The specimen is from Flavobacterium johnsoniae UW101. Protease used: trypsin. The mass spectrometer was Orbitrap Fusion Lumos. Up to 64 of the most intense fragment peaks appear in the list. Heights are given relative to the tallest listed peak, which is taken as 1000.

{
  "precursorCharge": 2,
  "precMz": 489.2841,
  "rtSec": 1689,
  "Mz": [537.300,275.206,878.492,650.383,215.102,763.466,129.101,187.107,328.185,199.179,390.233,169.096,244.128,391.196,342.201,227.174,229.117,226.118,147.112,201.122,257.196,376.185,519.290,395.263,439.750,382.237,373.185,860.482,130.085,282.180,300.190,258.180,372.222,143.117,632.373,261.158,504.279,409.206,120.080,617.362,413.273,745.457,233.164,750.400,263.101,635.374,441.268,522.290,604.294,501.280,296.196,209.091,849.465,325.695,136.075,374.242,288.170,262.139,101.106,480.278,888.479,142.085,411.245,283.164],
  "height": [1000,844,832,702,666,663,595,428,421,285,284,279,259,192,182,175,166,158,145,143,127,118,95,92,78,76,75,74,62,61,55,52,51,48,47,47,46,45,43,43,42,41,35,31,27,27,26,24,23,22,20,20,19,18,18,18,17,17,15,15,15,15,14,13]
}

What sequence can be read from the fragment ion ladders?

Charge 2+ and m/z 489.2841 put the neutral mass of the precursor at 976.554 Da.

y ladder, starting at 19.018 for water plus a proton, read from the C-terminus:
y1 147.112: +128.094 = K
y2 275.206: +128.094 = K
y3 390.233: +115.027 = D
y4 537.300: +147.067 = F
y5 650.383: +113.083 = L/I
y6 763.466: +113.083 = L/I
y7 878.492: +115.026 = D
End of the y ladder to MH+: 99.07 = V

b series, read from the N-terminus, starting from a proton (1.007):
b2 215.102: +214.095 = a gap, perhaps D + V
b3 328.185: +113.083 = L/I
b4 441.268: +113.083 = L/I

Peptide matched to the spectrum: VDLIFDKK, computed mass 976.559 Da. Telling L from I takes more than these masses.

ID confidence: very high
Peak labels: immonium K (101.106); immonium F (120.080); y1-H2O (129.101); y1-NH3 (130.085); y1 (147.112); a2 (187.107); int LI-CO (199.179); int DL-CO (201.122); b2 (215.102); int LI (227.174); int DL (229.117); int IF-CO (233.164); int DK (244.128); y2-H2O (257.196); y2-NH3 (258.180); int IF (261.158); int FD (263.101); y2 (275.206); a3 (300.190); y5 2+ (325.695); b3 (328.185); int DLI (342.201); y3-H2O (372.222); int LIF (374.242); int IFD (376.185); y6 2+ (382.237); y3 (390.233); int FDK (391.196); a4 (413.273); y7 2+ (439.750); b4 (441.268); precursor-H2O 2+ (480.278); int IFDK (504.279); y4-H2O (519.290); y4 (537.300); y5-H2O (632.373); y5 (650.383); y6-H2O (745.457); y6 (763.466); y7-H2O (860.482); y7 (878.492)